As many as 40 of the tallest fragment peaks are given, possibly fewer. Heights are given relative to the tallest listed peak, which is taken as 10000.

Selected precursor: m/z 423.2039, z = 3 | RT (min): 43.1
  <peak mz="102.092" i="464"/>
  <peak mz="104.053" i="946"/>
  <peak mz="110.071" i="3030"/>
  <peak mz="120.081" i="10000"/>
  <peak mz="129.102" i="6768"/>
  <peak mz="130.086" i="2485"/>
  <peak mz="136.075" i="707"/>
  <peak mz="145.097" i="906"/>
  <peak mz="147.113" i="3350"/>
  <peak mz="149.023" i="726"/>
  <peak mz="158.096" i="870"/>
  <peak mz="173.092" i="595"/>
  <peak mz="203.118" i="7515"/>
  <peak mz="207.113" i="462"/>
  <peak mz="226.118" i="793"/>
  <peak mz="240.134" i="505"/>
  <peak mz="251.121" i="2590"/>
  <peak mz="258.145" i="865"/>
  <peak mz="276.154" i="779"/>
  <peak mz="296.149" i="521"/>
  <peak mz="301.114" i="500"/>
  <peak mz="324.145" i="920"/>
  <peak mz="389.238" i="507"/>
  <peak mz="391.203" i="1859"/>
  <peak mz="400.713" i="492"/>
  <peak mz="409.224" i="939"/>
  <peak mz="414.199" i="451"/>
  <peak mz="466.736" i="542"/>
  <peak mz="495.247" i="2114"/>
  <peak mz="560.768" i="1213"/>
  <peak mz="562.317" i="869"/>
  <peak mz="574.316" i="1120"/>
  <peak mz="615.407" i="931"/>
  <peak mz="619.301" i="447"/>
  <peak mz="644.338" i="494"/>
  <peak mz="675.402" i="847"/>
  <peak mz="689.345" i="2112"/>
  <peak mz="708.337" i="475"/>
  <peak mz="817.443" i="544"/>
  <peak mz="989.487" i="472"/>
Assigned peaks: 147.11 = y1 +K; 276.15 = y2 +E; 389.24 = y3 +L; 574.32 = y5 +GQ; 689.35 = y6 +D; 817.44 = y7 +K; 409.22 = y7++; 466.74 = y8++ +D; 989.49 = y9 +G; 495.25 = y9++; 560.77 = y10++ +M; 129.10 = y1-H2O; 130.09 = y1-NH3; 258.15 = y2-H2O; 400.71 = y7-NH3++; 251.12 = a2; 301.11 = internal-DGQ; 414.20 = internal-DGQL; 104.05 = imm(M); 120.08 = imm(F)
Top candidate: FMGDKDGQLEK (confidence 0.99)
Mods: none
Mass error: -1.2 ppm
Matched intensity: 62%
Cleavages seen: 9 of 10
Source protein: A-kinase anchor protein 4 (AKAP4, Q5JQC9)
Position in protein: 793-803
Precursor neutral mass: 1266.590 Da

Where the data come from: The sample analysed here came from Homo sapiens. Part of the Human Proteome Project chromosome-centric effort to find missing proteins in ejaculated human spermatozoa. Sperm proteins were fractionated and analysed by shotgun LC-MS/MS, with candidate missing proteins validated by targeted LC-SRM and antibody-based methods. Sample details: material: ejaculated spermatozoa. Fragmentation was carried out by HCD.